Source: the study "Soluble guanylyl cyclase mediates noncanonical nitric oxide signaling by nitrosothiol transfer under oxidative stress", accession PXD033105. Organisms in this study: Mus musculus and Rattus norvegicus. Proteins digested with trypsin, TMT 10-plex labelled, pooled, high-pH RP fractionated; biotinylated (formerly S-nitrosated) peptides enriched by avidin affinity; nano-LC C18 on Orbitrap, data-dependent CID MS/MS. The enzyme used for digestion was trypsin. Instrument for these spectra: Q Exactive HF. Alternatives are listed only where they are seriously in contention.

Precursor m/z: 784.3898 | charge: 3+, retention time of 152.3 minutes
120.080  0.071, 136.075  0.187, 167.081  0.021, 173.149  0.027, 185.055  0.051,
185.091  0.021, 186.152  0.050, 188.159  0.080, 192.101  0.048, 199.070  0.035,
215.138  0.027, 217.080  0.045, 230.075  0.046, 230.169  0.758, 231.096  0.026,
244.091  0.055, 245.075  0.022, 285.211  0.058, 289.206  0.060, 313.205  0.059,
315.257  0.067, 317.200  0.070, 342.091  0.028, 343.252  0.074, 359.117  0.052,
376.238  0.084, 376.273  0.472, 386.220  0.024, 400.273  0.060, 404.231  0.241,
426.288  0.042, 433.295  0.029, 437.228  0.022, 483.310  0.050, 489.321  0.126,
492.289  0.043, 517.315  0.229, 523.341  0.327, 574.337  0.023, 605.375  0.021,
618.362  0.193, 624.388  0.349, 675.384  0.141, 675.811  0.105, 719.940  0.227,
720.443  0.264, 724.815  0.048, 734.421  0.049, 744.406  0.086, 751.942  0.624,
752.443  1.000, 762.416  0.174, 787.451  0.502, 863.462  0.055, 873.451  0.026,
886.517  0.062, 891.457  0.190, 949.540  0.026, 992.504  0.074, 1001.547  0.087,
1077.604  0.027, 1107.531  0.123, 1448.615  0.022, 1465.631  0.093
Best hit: [TMT6plex]-SSLTGSETDNEDVYTFK[TMT6plex]
Posterior probability: 99%
Mods: a TMT 6/10/11-plex tag on the N-terminus and a TMT 6/10/11-plex tag on K17 | Molecular formula: C96[13C]8H161N21[15N]2O38 | Calculated mass: 2350.1582 Da | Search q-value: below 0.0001 | Precursor neutral mass: 2350.148 Da | Order not shown by the fragments: N10-E11
Assignments:
120.080,immonium F
136.075,immonium Y
199.070,internal SE-H2O
215.138,internal LT
217.080,internal SE
230.075,internal DN
230.169,whole tag
231.096,internal ET
244.091,internal NE
245.075,internal ED
289.206,a1
317.200,b1
359.117,internal DNE
376.238,a2
376.273,y1
386.220,b2-H2O
404.231,b2
489.321,a3
517.315,b3
523.341,y2
618.362,b4
624.388,y3
675.384,b5
734.421,a6
744.406,b6-H2O
762.416,b6
787.451,y4
863.462,a7
873.451,b7-H2O
886.517,y5
891.457,b7
992.504,b8
1001.547,y6
1107.531,b9
1448.615,b12-NH3
1465.631,b12